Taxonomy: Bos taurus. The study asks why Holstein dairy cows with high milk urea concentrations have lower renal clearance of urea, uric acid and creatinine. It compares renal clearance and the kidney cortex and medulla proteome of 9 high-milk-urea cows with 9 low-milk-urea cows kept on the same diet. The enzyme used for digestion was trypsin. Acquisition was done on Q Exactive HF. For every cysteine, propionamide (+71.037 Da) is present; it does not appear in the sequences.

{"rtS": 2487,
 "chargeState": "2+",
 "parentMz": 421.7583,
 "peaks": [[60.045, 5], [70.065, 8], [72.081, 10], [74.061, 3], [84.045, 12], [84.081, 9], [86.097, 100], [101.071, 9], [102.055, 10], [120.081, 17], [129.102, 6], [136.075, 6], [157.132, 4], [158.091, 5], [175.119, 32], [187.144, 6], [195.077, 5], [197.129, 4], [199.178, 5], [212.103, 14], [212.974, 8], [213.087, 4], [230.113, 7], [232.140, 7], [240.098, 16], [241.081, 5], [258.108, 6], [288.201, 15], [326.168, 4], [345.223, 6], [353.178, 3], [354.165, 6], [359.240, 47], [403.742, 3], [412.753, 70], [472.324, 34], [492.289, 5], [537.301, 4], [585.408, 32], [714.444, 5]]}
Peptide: QELLAIR
Confidence in the match: 65%
Other possibilities: QELLALR (prob. 30%)
Neutral mass: 841.502 Da
Fragment matches (top candidate):
y1 175.119
y2 288.201
y3 359.240
y4 472.324
y5 585.408
y6 714.444
b2 258.108
y1-NH3 158.091
b2-H2O 240.098
b2-NH3 241.081
b3-H2O 353.178
b3-NH3 354.165
b5-H2O 537.301
a1 101.071
a2 230.113
precursor-H2O++ 412.753
immonium E-H2O 84.045
immonium L/I 86.097
immonium E 102.055